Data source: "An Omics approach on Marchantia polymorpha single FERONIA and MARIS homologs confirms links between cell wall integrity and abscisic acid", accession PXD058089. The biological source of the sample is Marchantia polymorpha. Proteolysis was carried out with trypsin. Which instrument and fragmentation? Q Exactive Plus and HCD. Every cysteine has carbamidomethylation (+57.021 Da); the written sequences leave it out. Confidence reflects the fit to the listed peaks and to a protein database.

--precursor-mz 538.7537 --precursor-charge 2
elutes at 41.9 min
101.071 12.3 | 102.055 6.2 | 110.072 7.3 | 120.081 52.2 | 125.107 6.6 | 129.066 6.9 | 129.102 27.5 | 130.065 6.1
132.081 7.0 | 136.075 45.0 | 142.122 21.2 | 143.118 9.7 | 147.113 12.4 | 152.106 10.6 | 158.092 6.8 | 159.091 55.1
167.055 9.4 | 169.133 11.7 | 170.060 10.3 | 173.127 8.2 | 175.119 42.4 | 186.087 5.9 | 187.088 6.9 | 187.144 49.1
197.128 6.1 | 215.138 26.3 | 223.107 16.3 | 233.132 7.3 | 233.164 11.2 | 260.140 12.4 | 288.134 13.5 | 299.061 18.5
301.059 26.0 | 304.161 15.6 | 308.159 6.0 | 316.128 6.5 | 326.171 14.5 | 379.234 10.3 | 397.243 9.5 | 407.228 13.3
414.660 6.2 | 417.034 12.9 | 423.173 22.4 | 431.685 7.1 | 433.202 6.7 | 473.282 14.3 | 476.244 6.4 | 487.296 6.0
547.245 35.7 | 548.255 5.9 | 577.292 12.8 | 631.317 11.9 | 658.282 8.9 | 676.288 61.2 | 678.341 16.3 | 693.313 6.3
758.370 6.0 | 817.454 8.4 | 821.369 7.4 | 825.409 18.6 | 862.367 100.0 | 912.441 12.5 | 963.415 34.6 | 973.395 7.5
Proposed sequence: LTWENEER
Confidence in the match: very strong
Modifications: none | Cleavages seen: 7 of 7 | Neutral mass: 1075.493 Da | Residues whose order the peaks leave open: none
Interpreted peaks:
102.055  Imm-E
158.092  y1-NH3
159.091  Imm-W
175.119  y1
187.144  a2
197.128  b2-H2O
215.138  b2
260.140  int. TW-CO
288.134  int. TW
304.161  y2
316.128  int. WE
423.173  y6-NH3(2+)
431.685  y6(2+)
433.202  y3
547.245  y4
658.282  y5-H2O
676.288  y5
862.367  y6
963.415  y7